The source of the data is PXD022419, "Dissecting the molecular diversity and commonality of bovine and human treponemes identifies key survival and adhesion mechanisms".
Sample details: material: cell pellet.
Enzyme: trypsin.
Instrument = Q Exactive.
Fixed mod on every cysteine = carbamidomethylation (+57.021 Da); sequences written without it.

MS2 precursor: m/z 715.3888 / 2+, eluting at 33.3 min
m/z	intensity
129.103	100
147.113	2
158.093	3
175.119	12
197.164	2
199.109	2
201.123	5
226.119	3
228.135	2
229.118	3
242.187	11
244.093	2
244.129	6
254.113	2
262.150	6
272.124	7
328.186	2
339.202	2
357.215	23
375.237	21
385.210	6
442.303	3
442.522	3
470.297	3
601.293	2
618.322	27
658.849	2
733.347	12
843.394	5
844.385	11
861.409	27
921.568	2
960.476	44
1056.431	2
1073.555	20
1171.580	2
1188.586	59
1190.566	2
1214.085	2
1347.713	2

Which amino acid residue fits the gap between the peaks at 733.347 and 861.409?
The residue mass of glutamine (Q) is 128.059, which matches the gap of 128.062.

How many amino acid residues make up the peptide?
Number of residues: 12.

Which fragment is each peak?
1188.59 (y10+), 960.48 (y8+), 861.41 (y7+), 618.32 (y5+), 357.22 (b3+), 375.24 (y3+), 1073.56 (y9+), 733.35 (y6+), 175.12 (y1+), 844.39 (y7-NH3+), 242.19 (b2+), 244.13 (int(KD)), 262.15 (y2+), 843.39 (y7-H2O+), 201.12 (int(LS)), 229.12 (int(DI)), 442.30 (a4+), 470.30 (b4+), 158.09 (y1-NH3+), 328.19 (int(DIV)), 658.85 (y11++), 244.09 (int(QD)), 601.29 (y5-NH3+), 339.20 (b3-H2O+), 228.14 (int(VQ))

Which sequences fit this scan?
LKDIVQDQDLSR
Probability correct: 99%